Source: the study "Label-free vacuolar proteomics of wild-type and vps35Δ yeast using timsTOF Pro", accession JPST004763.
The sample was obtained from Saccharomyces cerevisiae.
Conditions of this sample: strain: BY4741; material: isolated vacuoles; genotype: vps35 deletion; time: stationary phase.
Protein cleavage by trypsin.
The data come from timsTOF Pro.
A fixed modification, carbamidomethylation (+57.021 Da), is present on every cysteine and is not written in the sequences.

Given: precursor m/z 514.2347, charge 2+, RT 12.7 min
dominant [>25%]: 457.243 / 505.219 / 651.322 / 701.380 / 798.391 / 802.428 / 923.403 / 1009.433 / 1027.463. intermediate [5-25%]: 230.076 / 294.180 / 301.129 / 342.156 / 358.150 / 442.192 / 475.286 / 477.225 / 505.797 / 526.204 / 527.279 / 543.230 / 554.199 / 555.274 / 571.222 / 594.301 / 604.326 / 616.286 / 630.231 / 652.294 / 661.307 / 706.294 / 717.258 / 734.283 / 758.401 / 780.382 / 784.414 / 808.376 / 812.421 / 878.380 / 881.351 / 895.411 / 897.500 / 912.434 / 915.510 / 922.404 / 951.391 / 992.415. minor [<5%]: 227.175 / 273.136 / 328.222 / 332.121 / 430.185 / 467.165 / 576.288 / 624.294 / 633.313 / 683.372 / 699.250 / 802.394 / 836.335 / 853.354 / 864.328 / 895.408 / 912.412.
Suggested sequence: DNFGHYFK, probability 99%
Formula: C49H62N12O13; Theoretical neutral mass: 1026.4559 Da; Backbone bonds with an ion: 7 of 7; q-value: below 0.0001; Protein match: Mannosyl-oligosaccharide glucosidase (CWH41, P53008); Location: 201-208; Observed mass: 1026.455 Da; Order not fixed by the main ion series: none
Assignments:
230.08,b2
294.18,y2
342.16,int FGH
358.15,int GHY
457.24,y3
505.22,int FGHY
543.23,a5
554.20,b5-NH3
571.22,b5
576.29,y4-H2O
594.30,y4
651.32,y5
706.29,a6
717.26,b6-NH3
734.28,b6
798.39,y6
853.35,a7
864.33,b7-NH3
881.35,b7
895.41,y7-NH3
912.43,y7
1027.46,prec